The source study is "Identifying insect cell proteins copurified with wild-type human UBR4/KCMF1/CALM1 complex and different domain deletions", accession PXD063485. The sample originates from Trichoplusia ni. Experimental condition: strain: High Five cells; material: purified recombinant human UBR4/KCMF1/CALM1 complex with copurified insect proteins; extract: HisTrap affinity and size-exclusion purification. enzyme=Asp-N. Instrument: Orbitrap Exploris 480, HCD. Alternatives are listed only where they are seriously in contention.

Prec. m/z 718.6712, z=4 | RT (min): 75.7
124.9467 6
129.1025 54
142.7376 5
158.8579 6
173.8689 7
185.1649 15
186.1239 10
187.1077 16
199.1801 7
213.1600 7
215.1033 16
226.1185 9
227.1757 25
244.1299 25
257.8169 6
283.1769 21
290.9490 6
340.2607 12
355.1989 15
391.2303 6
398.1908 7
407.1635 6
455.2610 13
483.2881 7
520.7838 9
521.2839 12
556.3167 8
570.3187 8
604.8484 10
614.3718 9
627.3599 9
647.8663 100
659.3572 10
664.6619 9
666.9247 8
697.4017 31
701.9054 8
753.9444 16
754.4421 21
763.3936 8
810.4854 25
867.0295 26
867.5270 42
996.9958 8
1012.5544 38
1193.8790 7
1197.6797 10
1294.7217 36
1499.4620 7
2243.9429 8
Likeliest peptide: DKLKQPAQMVLLIVPGKPKQPQRATS (strong)
Modified residues: none | Calculated mass: 2870.6528 Da | Precursor error: +1.0 ppm | Intensity explained: 68% | Bonds covered: 12 of 25 | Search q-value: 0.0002 | Protein: Proline-, glutamic acid- and leucine-rich protein 1-like isoform X1 (LOC113497688, A0A7E5VXV9) | Residues: 614-639 | Species: Trichoplusia ni | Observed mass: 2870.656 Da
Peaks accounted for: 647.8663: y12++ | 867.5270: y16++ isotope | 1012.5544: y9 | 1294.7217: y12 | 697.4017: y13++ | 867.0295: y16++ | 227.1757: internal-LL | 810.4854: y15++ | 244.1299: b2 | 283.1769: internal-PGK | 754.4421: y14++ isotope | 753.9444: y14++ | 185.1649: internal-VL-CO | 455.2610: b8++ | 340.2607: internal-LLI | 521.2839: b9++ isotope | 186.1239: internal-GK | 1197.6797: y11 | 659.3572: y6 | 520.7838: b9++ | 226.1185: b2-H2O | 570.3187: b10++ | 213.1600: internal-VL | 199.1801: internal-LL-CO | 391.2303: b7++